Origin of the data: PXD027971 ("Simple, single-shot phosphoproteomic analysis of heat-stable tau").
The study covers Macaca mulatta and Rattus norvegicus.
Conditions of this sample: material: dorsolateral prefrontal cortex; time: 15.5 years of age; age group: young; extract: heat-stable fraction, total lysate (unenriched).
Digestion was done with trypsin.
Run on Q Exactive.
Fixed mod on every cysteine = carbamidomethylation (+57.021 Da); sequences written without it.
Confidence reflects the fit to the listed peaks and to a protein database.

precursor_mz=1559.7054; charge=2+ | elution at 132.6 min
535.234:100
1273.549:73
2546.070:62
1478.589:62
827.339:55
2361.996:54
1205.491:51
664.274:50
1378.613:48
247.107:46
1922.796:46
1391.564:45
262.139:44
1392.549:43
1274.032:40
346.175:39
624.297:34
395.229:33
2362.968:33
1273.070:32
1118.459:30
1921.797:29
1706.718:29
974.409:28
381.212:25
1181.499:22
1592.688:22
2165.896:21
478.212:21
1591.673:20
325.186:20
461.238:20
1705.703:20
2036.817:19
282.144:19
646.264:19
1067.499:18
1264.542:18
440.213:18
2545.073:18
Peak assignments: y5 (535.23) | y14 (1478.59) | y7 (827.34) | y11 (1205.49) | y6 (664.27) | b2-H2O (247.11) | y18 iso1 (1922.80) | y13 (1391.56) | y2 (262.14) | b3-H2O (346.18) | int. PSPVQD (624.30) | int. PLPS (395.23) | y10 (1118.46) | y18 (1921.80) | y16 iso1 (1706.72) | y8 (974.41) | int. PSPV (381.21) | y15 iso1 (1592.69) | y4 (478.21) | y15 (1591.67) | int. PVQ (325.19) | b4 (461.24) | y16 (1705.70) | y19 (2036.82) | int. PSP (282.14) | y6-H2O (646.26) | y24-NH3++ (1264.54) | int. PVQD (440.21) | y24 (2545.07)
Possible peptides:
1. YTVPLPSPVQDSENLSGESGSFYEGTDDK (almost certain)
Mods: none | Chemical formula: C135H200N32O53 | Share of listed intensity explained: 69% | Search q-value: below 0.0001 | Precursor neutral mass: 3117.396 Da